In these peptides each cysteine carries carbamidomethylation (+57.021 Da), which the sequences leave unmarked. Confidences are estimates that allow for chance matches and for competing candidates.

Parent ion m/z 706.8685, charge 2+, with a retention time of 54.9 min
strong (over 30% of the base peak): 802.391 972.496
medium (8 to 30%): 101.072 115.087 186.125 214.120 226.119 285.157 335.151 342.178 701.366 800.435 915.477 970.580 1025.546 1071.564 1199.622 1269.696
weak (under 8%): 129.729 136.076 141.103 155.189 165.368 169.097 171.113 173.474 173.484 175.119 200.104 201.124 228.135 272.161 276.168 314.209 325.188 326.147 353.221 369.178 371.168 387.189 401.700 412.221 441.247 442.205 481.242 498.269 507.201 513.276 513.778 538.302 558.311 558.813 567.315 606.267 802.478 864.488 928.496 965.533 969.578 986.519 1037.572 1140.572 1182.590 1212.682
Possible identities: {"NVQVGIPVVGDCR": "99%"}
Mods: only the fixed ones; Formula: C59H101N19O19S; Theoretical neutral mass: 1411.7242 Da; Precursor error: -1.2 ppm; Intensity explained: 56%; Cleavages seen: 9 of 12; Source protein: Acetolactate synthase (ilvB-2, Q3V892); Residues: 310-322; Organism: Nitratidesulfovibrio vulgaris; Order not shown by the fragments: N1-V2, P7-V8, G10-D11
Peak labels:
y7 802.39
y9 972.50
y10 1071.56
y2 335.15
b3 342.18
a2 186.13
b2 214.12
int(QVG) 285.16
y11 1199.62
immonium Q 101.07
y8 915.48
int(VQ) 228.14
b5 498.27
b4 441.25
y5 606.27
int(PVVG) 353.22
y4 507.20
y1 175.12
b5-NH3 481.24
y11-NH3 1182.59
y7 2+ 401.70
Probably co-isolated: LGTDPQVYYLSR (2+), giving b2 171.11, b3 272.16, b4 387.19, y4 538.30, y5 701.37, y6 800.44, y7 928.50, y8 1025.55, y9 1140.57

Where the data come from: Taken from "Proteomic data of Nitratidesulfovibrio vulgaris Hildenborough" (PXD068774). Source organism: Nitratidesulfovibrio vulgaris str. Hildenborough. The study examines how the sulfonamide antibiotic sulfamethoxazole (SMX) affects the physiology and proteome of the sulfate-reducing bacterium Nitratidesulfovibrio vulgaris Hildenborough, which transforms SMX anaerobically. Triplicate cultures grown on hydrogen plus acetate with sulfate, with or without 100 µM SMX, and SMX cultures grown with lactate and sulfate were harvested in stationary phase for label-free shotgun proteomics. Experimental condition: strain: Hildenborough DSM 644; material: whole cell pellet; treatment: no sulfamethoxazole; dose: 0 µM; medium: hydrogen, acetate, sulfate; time: day 31, late stationary phase; extract: tryptic digest of crude extract. enzyme=trypsin. Instrument: Orbitrap Fusion, HCD.